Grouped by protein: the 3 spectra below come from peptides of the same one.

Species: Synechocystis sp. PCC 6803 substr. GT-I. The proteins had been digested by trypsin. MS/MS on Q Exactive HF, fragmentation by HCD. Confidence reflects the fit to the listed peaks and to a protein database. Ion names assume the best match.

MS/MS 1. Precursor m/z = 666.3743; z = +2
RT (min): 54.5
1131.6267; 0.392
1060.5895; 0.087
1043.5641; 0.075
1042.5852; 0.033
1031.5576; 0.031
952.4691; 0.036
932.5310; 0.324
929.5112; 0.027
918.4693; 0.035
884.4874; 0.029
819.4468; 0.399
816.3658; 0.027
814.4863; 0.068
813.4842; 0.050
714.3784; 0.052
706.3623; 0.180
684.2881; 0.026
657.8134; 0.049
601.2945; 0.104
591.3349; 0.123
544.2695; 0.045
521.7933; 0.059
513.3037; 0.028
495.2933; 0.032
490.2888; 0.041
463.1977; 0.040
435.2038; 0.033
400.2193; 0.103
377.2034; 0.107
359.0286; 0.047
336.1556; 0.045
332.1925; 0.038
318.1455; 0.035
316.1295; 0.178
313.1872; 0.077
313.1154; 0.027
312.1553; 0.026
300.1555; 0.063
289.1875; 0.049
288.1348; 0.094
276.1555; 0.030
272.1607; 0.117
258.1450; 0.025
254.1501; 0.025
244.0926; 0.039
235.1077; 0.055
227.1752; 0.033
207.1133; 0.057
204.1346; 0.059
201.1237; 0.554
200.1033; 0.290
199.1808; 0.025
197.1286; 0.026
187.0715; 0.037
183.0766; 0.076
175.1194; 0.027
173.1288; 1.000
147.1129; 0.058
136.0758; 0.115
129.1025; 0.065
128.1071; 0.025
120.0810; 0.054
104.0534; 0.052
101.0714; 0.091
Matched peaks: 101.0714 (imm(Q)), 129.1025 (y1-H2O), 147.1129 (y1), 173.1288 (a2), 199.1808 (int. II-CO), 200.1033 (int. AQ), 201.1237 (b2), 227.1752 (int. II), 254.1501 (b3-H2O), 258.1450 (y2-H2O), 272.1607 (b3), 276.1555 (y2), 313.1872 (int. AQI), 377.2034 (y3), 400.2193 (b4), 490.2888 (y4), 495.2933 (b5-H2O), 513.3037 (b5), 521.7933 (y9-H2O^2), 591.3349 (y5), 706.3623 (y6), 819.4468 (y7), 932.5310 (y8), 1042.5852 (y9-H2O), 1043.5641 (y9-NH3), 1060.5895 (y9), 1131.6267 (y10)
Possible identities:
1. TVAQIIDTLTEK: 99%

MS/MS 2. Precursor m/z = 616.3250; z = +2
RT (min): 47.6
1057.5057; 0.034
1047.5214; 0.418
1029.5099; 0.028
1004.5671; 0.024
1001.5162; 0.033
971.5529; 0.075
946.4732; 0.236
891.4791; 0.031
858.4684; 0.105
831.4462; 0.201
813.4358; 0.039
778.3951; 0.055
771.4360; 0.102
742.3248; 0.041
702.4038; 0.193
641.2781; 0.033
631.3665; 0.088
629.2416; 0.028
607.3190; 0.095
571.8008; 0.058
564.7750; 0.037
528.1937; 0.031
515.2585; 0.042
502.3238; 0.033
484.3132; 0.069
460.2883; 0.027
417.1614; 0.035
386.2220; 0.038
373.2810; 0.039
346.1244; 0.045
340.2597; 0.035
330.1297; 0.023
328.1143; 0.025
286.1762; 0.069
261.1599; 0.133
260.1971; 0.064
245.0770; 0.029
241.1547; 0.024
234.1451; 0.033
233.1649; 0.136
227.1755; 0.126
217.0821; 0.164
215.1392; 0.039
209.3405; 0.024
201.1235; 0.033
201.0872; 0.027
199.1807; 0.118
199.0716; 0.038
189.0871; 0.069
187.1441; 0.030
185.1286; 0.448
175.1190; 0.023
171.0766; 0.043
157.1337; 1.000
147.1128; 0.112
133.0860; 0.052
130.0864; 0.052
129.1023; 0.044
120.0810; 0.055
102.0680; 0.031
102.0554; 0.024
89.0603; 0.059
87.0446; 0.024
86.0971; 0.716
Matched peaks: 86.0971 (imm(L/I)), 102.0554 (imm(E)), 129.1023 (y1-H2O), 130.0864 (y1-NH3), 147.1128 (y1), 157.1337 (a2), 185.1286 (b2), 187.1441 (int. LT-CO), 189.0871 (int. TD-CO), 199.0716 (int. TD-H2O), 199.1807 (int. LL-CO), 201.0872 (int. EA), 215.1392 (int. LT), 217.0821 (int. TD), 227.1755 (int. LL), 245.0770 (int. DE), 260.1971 (y2), 286.1762 (b3), 328.1143 (int. TDE-H2O), 330.1297 (int. EAE), 346.1244 (int. TDE), 373.2810 (y3), 417.1614 (int. TDEA), 484.3132 (y4-H2O), 502.3238 (y4), 515.2585 (y9-H2O^2), 571.8008 (y10-H2O^2), 607.3190 (parent-H2O^2), 631.3665 (y5), 702.4038 (y6), 813.4358 (y7-H2O), 831.4462 (y7), 946.4732 (y8), 1029.5099 (y9-H2O), 1047.5214 (y9)
Possible identities:
1. ALTDEAET[Formyl]LLK: 90%

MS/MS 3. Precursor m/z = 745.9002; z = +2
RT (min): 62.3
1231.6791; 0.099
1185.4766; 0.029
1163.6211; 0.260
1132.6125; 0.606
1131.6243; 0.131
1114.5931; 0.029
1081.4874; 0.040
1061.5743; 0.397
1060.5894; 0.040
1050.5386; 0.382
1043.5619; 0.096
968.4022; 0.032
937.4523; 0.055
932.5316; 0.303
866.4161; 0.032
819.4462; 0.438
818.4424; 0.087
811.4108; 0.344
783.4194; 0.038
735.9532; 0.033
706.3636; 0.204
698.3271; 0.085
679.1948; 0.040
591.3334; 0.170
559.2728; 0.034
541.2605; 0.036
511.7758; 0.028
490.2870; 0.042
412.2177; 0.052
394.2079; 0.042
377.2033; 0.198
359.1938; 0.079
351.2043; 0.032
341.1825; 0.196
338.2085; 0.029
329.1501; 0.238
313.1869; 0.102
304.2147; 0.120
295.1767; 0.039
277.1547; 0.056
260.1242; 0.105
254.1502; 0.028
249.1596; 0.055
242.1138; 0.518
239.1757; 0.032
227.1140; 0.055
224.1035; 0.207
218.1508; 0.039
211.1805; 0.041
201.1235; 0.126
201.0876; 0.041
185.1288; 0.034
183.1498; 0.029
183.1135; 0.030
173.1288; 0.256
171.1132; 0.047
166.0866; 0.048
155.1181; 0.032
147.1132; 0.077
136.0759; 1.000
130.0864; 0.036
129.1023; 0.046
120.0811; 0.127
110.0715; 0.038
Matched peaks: 129.1023 (y1-H2O), 130.0864 (y1-NH3), 147.1132 (y1), 171.1132 (int. VA), 173.1288 (int. TV-CO), 183.1135 (int. TV-H2O), 201.0876 (int. AQ[Deamidated]), 201.1235 (int. TV), 242.1138 (b3-H2O), 260.1242 (b3), 341.1825 (b4-H2O), 359.1938 (b4), 377.2033 (y3), 412.2177 (b5-H2O), 490.2870 (y4), 541.2605 (b6-H2O), 559.2728 (b6), 591.3334 (y5), 706.3636 (y6), 819.4462 (y7), 932.5316 (y8), 1043.5619 (y9-H2O), 1061.5743 (y9), 1114.5931 (b11), 1132.6125 (y10), 1231.6791 (y11)
Possible identities:
1. ASTVAQ[Deamidated]IIDTLTEK: 99%

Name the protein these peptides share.
ATP synthase subunit alpha (atpA, P27179).

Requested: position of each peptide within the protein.
ASTVAQIIDTLTEK (203-216), TVAQIIDTLTEK (205-216), ALTDEAETLLK (481-491).

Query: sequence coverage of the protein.
covered=25; length=503 residues; coverage=5%